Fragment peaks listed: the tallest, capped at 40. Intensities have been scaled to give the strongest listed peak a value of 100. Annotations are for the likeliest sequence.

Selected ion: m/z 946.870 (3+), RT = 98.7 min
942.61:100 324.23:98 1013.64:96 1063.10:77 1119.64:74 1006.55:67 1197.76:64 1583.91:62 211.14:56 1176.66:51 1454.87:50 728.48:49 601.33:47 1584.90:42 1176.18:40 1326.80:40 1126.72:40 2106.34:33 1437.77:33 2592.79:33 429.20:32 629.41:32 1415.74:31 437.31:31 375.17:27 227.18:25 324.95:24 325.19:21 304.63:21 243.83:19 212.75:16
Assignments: 629.41 y5, 728.48 y6 +V, 942.61 y8 +TL, 1013.64 y9 +A, 1126.72 y10 +L, 1197.76 y11 +A, 1326.80 y12 +E, 1454.87 y13 +Q, 1583.91 y14 +E, 1006.55 y18++, 1063.10 y19++ +I, 1119.64 y20++ +I, 1176.18 y21++ +L, 375.17 b4, 601.33 b6 +IL, 211.14 int. PI, 227.18 int. IL, 324.23 int. PIL, 429.20 int. IAED, 437.31 int. PILI
Candidates:
1. GGYPILIIAEDIEQEALATLVVNKLR (firm)
Theoretical neutral mass: 2837.5902 Da | Matched intensity: 77% | Cleavages seen: 14 of 25 | Precursor neutral mass: 2837.588 Da | Order not fixed by the main ion series: G1-P4, A9-I12, T19-L20, V22-R26

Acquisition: This one is from Arabidopsis thaliana. Recorded for this sample: strain: Col-0; material: seedlings; time: 2 weeks old. Enzyme: trypsin. Precursors were fragmented using HCD; instrument: Q Exactive.